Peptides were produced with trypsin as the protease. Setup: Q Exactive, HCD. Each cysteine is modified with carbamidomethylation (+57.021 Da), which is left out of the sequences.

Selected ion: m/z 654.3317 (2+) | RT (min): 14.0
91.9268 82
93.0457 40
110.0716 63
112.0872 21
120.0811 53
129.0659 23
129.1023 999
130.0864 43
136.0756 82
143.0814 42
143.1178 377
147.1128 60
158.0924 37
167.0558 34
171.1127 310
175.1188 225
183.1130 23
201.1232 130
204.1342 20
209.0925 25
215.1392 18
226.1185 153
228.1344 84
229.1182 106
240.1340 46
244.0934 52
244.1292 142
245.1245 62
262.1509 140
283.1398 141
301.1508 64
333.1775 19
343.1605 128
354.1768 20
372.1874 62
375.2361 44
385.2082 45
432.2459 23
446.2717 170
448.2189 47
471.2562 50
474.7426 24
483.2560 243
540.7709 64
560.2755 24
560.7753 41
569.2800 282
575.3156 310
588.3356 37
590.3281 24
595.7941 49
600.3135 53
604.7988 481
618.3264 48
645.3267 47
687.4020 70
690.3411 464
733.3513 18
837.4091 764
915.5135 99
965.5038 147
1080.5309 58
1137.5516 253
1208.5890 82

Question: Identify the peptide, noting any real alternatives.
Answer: VAGDKFDEAISR
Match probability: 99%

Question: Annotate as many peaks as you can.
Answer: 837.4091 (y7), 604.7988 (y11(2+)), 690.3411 (y6), 143.1178 (a2), 575.3156 (y5), 171.1127 (b2), 569.2800 (y10(2+)), 1137.5516 (y10), 483.2560 (y8(2+)), 175.1188 (y1), 446.2717 (y4), 965.5038 (y8), 244.1292 (internal DK), 262.1509 (y2), 201.1232 (internal IS), 343.1605 (b4), 228.1344 (b3), 1208.5890 (y11), 540.7709 (y9(2+)), 301.1508 (b6-NH3(2+)), 372.1874 (internal AGDK), 245.1245 (y2-NH3), 1080.5309 (y9), 120.0811 (F immonium), 600.3135 (b6-H2O), 244.0934 (internal AGD), 471.2562 (b5), 595.7941 (y11-H2O(2+)), 618.3264 (b6), 645.3267 (prec-H2O(2+)), 448.2189 (internal GDKF), 375.2361 (y3), 158.0924 (y1-NH3), 560.2755 (y10-H2O(2+)), 590.3281 (a6), 474.7426 (y8-NH3(2+)), 183.1130 (internal IS-H2O), 129.0659 (internal AG), 112.0872 (R-NH3 immonium), 733.3513 (b7)

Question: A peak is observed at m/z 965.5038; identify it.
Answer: The annotation at m/z 965.5038 is y8, which stands for the last 8 residues (KFDEAISR), charge 1+.

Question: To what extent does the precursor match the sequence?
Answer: Computed m/z 654.3331, giving -2.2 ppm error.

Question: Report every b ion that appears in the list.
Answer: b2, b3, b4, b5, b6 and b7.

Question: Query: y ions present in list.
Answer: y1, y2, y3, y4, y5, y6, y7, y8, y9, y10 and y11.